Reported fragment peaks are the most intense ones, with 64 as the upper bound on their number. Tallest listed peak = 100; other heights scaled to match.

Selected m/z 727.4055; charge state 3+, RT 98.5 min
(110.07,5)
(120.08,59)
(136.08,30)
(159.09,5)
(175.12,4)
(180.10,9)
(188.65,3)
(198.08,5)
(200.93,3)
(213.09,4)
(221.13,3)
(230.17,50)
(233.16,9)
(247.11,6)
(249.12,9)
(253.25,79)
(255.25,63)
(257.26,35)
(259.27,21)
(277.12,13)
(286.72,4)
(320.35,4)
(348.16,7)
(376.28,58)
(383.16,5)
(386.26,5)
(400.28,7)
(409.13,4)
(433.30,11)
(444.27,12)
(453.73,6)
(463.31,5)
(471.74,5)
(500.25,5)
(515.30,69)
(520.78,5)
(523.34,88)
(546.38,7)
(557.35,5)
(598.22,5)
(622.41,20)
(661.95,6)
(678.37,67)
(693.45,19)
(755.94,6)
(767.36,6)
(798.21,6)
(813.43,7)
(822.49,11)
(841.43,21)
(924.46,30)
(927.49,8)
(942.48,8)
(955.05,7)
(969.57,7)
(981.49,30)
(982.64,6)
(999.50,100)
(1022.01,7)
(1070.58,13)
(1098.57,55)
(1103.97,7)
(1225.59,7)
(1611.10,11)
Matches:
#1 [TMT6plex]-GLDYYTGVIFEAVFK[TMT6plex] (near certain, 99%)
Modified residues: a TMT 6/10/11-plex tag on the N-terminus and a TMT 6/10/11-plex tag on K15
Calculated monoisotopic mass: 2179.1971 Da
Matched intensity: 65%
Backbone bonds with an ion: 13 of 14
Protein: phenylalanine ammonia-lyase (KIW84_062289, A0A9D4W4V8)
Protein positions: 699-713
Fragment annotation: 999.50 [b7], 523.34 [y2], 515.30 [b3], 678.37 [b4], 120.08 [F immonium], 376.28 [y1], 1098.57 [b8], 230.17 [whole tag], 136.08 [Y immonium], 924.46 [b6-18], 981.49 [b7-18], 841.43 [b5], 622.41 [y3], 693.45 [y4], 277.12 [int. FE], 1070.58 [a8], 822.49 [y5], 249.12 [int. FE-28], 942.48 [b6], 348.16 [int. FEA], 813.43 [a5], 400.28 [b2], 969.57 [y6]

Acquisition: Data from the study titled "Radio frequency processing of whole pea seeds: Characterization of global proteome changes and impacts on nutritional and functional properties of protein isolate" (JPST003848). The sample analysed here came from Lathyrus oleraceus subsp. oleraceus. Conditions of this sample: material: seed protein isolate. Peptides were produced with trypsin as the protease. Instrument | Q Exactive.